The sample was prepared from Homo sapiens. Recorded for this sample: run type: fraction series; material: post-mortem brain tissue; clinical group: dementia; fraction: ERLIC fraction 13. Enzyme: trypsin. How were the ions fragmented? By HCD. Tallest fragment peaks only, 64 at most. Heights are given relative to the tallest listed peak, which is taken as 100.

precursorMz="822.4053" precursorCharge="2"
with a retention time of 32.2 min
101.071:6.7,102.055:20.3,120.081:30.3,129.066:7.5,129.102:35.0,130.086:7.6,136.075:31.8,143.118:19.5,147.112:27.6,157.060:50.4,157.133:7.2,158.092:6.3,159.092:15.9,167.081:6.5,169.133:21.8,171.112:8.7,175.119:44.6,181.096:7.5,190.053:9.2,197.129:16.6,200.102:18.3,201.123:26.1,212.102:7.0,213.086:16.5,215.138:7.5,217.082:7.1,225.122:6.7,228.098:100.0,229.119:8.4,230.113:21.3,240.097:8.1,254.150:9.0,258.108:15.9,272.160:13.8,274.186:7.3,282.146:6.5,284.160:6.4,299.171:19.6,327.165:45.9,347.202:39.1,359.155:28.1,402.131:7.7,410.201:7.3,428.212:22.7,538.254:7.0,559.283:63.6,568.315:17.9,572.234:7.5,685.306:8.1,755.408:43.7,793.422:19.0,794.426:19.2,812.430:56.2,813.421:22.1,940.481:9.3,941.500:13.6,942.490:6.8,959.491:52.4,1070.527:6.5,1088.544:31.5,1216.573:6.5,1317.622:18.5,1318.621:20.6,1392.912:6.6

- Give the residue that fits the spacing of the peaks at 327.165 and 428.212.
  A difference of 101.047 is observed; it matches threonine (T), residue mass 101.048.

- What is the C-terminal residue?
  The residue is arginine (R).

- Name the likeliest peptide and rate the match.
  1) (ac)-NAVTQEFGPVPDTAR (99%)

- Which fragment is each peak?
  * 175.119 = y1+
* 347.202 = y3+
* 559.283 = y5+
* 755.408 = y7+
* 812.430 = y8+
* 959.491 = y9+
* 1088.544 = y10+
* 1216.573 = y11+
* 1317.622 = y12+
* 157.060 = b1+
* 228.098 = b2+
* 327.165 = b3+
* 428.212 = b4+
* 685.306 = b6+
* 158.092 = y1-NH3+
* 794.426 = y8-H2O+
* 1070.527 = y10-H2O+
* 410.201 = b4-H2O+
* 538.254 = b5-H2O+
* 129.066 = a1+
* 200.102 = a2+
* 299.171 = a3+
* 143.118 = AV-CO internal
* 169.133 = PV-CO internal
* 171.112 = AV internal
* 197.129 = PV internal
* 201.123 = VT internal
* 212.102 = TQ-H2O internal
* 213.086 = PD internal
* 217.082 = DT internal
* 230.113 = TQ internal
* 240.097 = QE-H2O internal
* 254.150 = GPV internal
* 258.108 = QE internal
* 272.160 = AVT internal
* 359.155 = TQE internal
* 101.071 = imm Q
* 102.055 = imm E
* 120.081 = imm F
* 1318.621 = y12+ isotope